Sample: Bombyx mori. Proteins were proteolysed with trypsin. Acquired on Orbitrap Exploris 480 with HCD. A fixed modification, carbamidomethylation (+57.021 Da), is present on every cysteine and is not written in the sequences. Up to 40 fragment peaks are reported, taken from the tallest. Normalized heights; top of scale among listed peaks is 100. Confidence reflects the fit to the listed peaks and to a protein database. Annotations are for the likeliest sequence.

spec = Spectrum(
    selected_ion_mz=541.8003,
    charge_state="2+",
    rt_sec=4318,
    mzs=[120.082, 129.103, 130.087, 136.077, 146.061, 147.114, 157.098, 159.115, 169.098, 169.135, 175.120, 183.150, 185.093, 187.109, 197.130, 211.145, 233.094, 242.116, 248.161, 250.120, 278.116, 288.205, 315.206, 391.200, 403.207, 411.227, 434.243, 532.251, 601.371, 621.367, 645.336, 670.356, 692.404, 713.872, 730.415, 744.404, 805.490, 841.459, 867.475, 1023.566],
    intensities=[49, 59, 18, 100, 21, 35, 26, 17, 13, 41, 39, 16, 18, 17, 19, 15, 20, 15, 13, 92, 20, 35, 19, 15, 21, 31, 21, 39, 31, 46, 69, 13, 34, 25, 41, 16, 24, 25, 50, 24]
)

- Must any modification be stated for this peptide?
  No modification to report.

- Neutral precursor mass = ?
  Applying (m/z − 1.00728) × 2 yields 1081.586 Da.

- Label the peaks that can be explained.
  y1-H2O: 129.10
y1-NH3: 130.09
Imm-Y: 136.08
y1: 147.11
y2: 248.16
a2: 250.12
b2: 278.12
b3: 391.20
y3: 411.23
y5: 621.37
y6: 692.40
y7: 805.49

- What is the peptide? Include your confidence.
  NYLAPIYTK
Confidence: confident
Not ruled out: none close

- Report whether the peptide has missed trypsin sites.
  None present.

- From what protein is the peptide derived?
  ascorbate ferrireductase (transmembrane) (A0A8R1WNE7), residues 171 to 179.

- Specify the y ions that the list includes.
  y1, y2, y3, y5, y6 and y7.